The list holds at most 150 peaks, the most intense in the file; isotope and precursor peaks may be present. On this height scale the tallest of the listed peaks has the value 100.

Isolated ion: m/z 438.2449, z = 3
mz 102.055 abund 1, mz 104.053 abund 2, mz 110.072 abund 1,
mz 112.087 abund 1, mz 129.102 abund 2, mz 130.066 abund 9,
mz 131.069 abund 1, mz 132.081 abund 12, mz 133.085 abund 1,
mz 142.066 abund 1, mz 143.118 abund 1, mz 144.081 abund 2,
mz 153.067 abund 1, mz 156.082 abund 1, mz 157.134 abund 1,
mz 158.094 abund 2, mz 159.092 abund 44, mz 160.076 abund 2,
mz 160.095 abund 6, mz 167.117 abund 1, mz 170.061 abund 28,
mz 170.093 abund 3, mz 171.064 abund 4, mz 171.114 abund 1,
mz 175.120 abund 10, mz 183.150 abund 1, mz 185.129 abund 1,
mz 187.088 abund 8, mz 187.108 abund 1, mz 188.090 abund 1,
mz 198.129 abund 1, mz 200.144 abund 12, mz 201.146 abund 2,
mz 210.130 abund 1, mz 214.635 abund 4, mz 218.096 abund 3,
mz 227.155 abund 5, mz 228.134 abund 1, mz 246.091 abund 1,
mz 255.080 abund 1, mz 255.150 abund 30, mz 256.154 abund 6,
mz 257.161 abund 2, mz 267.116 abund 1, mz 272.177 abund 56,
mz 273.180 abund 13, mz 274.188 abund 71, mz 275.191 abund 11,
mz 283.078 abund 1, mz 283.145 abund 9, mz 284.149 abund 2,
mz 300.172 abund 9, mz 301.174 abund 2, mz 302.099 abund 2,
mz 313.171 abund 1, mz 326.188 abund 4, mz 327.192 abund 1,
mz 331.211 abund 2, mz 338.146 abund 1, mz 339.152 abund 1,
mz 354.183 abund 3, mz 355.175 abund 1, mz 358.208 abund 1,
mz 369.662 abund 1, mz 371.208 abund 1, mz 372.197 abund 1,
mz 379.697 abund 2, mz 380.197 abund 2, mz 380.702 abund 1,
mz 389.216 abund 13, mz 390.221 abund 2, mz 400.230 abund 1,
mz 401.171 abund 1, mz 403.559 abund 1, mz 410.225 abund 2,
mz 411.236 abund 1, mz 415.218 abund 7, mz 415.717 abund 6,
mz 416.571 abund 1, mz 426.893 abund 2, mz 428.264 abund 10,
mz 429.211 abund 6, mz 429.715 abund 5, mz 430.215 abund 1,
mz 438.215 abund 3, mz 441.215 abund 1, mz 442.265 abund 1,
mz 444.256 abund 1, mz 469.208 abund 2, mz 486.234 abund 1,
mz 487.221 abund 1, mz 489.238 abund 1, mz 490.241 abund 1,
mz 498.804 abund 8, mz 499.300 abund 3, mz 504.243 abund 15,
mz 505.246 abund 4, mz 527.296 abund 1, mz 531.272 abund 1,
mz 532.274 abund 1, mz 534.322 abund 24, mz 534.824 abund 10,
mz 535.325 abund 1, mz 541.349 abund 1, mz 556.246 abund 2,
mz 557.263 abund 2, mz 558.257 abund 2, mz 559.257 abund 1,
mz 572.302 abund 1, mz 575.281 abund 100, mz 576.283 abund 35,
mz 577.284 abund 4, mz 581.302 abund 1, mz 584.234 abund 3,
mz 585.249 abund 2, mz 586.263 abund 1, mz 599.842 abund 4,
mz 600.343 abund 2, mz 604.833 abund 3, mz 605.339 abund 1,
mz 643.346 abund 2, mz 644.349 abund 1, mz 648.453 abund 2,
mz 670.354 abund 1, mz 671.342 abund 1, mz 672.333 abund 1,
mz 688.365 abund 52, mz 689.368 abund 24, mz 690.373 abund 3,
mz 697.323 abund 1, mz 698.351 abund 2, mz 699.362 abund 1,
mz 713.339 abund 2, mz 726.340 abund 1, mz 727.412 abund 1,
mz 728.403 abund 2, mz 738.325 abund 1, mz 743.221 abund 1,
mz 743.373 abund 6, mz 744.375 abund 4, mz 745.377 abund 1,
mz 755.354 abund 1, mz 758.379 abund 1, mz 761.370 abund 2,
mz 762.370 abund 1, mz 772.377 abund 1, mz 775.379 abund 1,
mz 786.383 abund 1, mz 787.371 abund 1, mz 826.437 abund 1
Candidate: NMALRGELPGVR 0.99
Modifications: none; Elemental formula: C55H97N19O16S; Calculated monoisotopic mass: 1311.7081 Da; Precursor error: +3.6 ppm; Intensity explained: 21%; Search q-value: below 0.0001; Organism: Nitratidesulfovibrio vulgaris; Residues whose order the peaks leave open: G6-E7
Peak identities:
y2+	274.188
y10++	534.322
y2+ 13C	275.191
y10++ 13C	534.824
y1+	175.120
y4+	428.264
y9++	498.804
y11++	599.842
y4++	214.635
a2+	218.096
y2-NH3+	257.161
y1-NH3+	158.094
y11++ 13C	600.343
y3+	331.211
Imm-M	104.053
b7-NH3+	755.354
y4-NH3+	411.236
b7+	772.377
y7+	727.412
y11+++	400.230
y10++ 13C2	535.325
y5+	541.349
y8++	442.265
b2+	246.091
Imm-R-NH3	112.087
Imm-E	102.055
Likely co-fragmented peptide: WLADDVR [z=2] - b2+ 300.172, b3+ 371.208, y3+ 389.216, b4+ 486.234, y4+ 504.243, y5+ 575.281, y6+ 688.365

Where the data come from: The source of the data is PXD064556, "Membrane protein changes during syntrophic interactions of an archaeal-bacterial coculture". The study covers Nitratidesulfovibrio vulgaris str. Hildenborough and Methanococcus maripaludis S2. Experimental condition: material: whole cells; medium: CCMA medium, anaerobic, 37 °C; time: stationary phase. Proteolysis was carried out with trypsin. Spectra from Orbitrap Exploris 480, fragmentation method HCD.